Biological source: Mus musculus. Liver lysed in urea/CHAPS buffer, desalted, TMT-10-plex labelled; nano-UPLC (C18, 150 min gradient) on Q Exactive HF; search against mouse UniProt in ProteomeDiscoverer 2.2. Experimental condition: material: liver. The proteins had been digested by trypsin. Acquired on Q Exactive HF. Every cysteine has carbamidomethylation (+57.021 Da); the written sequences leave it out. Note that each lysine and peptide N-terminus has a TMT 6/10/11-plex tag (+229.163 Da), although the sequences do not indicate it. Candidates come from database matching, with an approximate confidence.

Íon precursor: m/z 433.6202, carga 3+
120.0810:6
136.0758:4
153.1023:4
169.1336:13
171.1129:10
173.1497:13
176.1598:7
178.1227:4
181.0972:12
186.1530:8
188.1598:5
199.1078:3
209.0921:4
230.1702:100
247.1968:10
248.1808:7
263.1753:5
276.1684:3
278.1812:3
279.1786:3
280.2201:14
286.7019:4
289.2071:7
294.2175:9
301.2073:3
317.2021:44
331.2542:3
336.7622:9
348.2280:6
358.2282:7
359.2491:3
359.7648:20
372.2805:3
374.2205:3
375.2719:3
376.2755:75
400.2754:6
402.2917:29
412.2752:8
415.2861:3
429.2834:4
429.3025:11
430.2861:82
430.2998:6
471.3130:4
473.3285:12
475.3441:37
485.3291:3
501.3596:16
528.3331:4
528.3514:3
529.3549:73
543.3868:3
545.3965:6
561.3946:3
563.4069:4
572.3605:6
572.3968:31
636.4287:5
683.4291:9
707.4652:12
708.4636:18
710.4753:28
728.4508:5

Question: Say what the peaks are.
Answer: 376.2755 [y1]; 475.3441 [y2]; 572.3968 [y3]; 286.7019 [y3(2+)]; 317.2021 [b1]; 430.2861 [b2]; 529.3549 [b3]; 359.2491 [y1-NH3]; 412.2752 [b2-H2O]; 289.2071 [a1]; 402.2917 [a2]; 501.3596 [a3]; 171.1129 [internal PT-CO]; 181.0972 [internal PT-H2O]; 199.1078 [internal PT]; 230.1702 [intact tag]

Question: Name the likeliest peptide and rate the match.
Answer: SIVPTPVK (high)